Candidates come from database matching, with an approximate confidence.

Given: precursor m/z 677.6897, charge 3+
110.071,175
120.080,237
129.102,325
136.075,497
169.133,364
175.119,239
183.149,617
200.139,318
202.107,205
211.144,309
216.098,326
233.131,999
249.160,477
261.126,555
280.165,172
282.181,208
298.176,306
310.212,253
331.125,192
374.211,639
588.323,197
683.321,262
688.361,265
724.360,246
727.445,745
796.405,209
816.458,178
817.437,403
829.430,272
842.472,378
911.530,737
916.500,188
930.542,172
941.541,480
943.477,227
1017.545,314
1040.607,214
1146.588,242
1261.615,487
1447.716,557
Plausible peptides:
  M[+15.9949]ILPISVDETVTQHIYR [confident]
Chemical formula: C90H147N23O28S
Monoisotopic mass: 2030.0507 Da
Precursor mass error: -1.7 ppm
Bond coverage: 10 of 16
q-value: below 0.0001
Assigned peaks: 175.119 y(1)+; 588.323 y(4)+; 817.437 y(6)+; 916.500 y(7)+; 1017.545 y(8)+; 1146.588 y(9)+; 1261.615 y(10)+; 1447.716 y(12)+; 724.360 y(12)++; 829.430 y(14)++; 261.126 b(2)+; 374.211 b(3)+; 310.212 b(3)-CH4SO+; 233.131 a(2)+; 183.149 LP-CO internal; 211.144 LP internal; 280.165 PIS-H2O internal; 298.176 PIS internal; 110.071 imm(H); 136.075 imm(Y)

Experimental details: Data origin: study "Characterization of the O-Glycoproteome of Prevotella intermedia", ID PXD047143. Organism(s): Prevotella intermedia ATCC 25611 = DSM 20706. Recorded for this sample: strain: ATCC 25611. Digestion: trypsin. Instrument | Orbitrap Fusion Lumos.